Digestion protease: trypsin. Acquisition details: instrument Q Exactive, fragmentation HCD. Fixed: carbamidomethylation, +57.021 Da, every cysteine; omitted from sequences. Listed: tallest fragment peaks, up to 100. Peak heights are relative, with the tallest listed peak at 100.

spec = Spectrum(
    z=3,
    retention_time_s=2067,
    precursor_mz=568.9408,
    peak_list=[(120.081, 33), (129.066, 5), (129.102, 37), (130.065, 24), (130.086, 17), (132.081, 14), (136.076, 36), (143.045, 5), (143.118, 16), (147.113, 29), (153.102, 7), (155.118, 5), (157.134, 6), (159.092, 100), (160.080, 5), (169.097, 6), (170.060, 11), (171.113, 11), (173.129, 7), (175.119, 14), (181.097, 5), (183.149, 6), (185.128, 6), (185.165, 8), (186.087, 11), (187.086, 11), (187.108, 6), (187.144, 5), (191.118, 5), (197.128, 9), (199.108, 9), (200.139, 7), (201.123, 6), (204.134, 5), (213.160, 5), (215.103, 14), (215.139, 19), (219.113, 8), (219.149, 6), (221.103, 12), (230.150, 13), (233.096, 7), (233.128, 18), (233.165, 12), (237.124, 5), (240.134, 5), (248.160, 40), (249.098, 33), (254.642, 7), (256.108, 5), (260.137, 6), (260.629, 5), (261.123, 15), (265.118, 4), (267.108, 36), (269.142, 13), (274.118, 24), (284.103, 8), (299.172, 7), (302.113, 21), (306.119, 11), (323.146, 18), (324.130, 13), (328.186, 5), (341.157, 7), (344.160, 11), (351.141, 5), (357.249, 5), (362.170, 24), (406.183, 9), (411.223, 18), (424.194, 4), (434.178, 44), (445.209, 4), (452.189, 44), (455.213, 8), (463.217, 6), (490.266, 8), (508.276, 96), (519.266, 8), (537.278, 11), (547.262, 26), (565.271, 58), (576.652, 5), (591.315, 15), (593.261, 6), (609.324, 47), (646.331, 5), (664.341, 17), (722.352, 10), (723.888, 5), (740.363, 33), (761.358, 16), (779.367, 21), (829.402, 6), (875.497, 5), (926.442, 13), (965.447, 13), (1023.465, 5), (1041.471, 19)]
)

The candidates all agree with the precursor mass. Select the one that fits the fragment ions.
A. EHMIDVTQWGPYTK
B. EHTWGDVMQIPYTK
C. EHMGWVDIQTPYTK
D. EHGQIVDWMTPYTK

(D)
b and y ions matched in the spectrum: 6 for A, 7 for B, 7 for C and 16 for D.

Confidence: secure
Labelled peaks: y1 at 147.11, y2 at 248.16, y3 at 411.22, y4 at 508.28, y4^2 at 254.64, y5 at 609.32, y6 at 740.36, y7 at 926.44, y8 at 1041.47, b2 at 267.11, b3 at 324.13, b4 at 452.19, b5 at 565.27, b6 at 664.34, b7 at 779.37, b8 at 965.45, y1-H2O at 129.10, y1-NH3 at 130.09, y2-H2O at 230.15, y4-H2O at 490.27, y5-H2O at 591.32, y6-H2O at 722.35, y6-NH3^2 at 362.17, y7-NH3^2 at 455.21, y8-H2O at 1023.47, b2-H2O at 249.10, b3-H2O at 306.12, b4-H2O at 434.18, b5-H2O at 547.26, b6-H2O at 646.33, b7-H2O at 761.36, a4 at 424.19, a5 at 537.28, internal TP-CO at 171.11, internal TP-H2O at 181.10, internal IV-CO at 185.17, internal GQ at 186.09, internal VD-CO at 187.11, internal TP at 199.11, internal IV at 213.16, internal VD at 215.10, internal MT at 233.10, internal PY-CO at 233.13, internal YT-CO at 237.12, internal PY at 261.12, internal YT at 265.12, internal DW-CO at 274.12, internal GQI at 299.17, internal DW at 302.11, internal HGQ at 323.15, internal IVD at 328.19, internal TPYT at 463.22, imm Y at 136.08, imm W at 159.09